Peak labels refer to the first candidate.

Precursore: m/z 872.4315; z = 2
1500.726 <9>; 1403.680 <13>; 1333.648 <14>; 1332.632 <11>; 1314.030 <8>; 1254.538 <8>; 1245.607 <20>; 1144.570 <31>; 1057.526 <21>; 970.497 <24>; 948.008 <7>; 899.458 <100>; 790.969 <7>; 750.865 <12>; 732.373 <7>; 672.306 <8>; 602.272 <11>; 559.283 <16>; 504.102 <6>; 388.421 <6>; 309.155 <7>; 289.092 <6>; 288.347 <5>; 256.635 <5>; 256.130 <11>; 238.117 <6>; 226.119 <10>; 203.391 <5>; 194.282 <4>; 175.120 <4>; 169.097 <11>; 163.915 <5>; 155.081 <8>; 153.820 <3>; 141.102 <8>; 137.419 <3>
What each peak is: 175.120 is y1 | 559.283 is y5 | 899.458 is y9 | 970.497 is y10 | 1057.526 is y11 | 1144.570 is y12 | 1245.607 is y13 | 1332.632 is y14 | 1403.680 is y15 | 1500.726 is y16 | 750.865 is y16(2+) | 155.081 is b2-H2O | 226.119 is b3-H2O | 141.102 is internal AP-CO | 169.097 is internal AP | 238.117 is internal PAS-H2O | 256.130 is internal PAS
First choice: ATAPASTSSAPATAPEASR (high, 99%)
Error: +2.8 ppm | Matched intensity: 72% | Cleavages seen: 10 of 18 | Order not shown by the fragments: A1-A3, P11-A14, P15-S18

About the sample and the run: The runs appear to be proteomic (1 µg total) injections of what may be sand samples, possibly extracted with acetic acid. They fall into two groups (e1 and e2) with three runs each. The proteins underwent trypsin digestion. These are HCD spectra.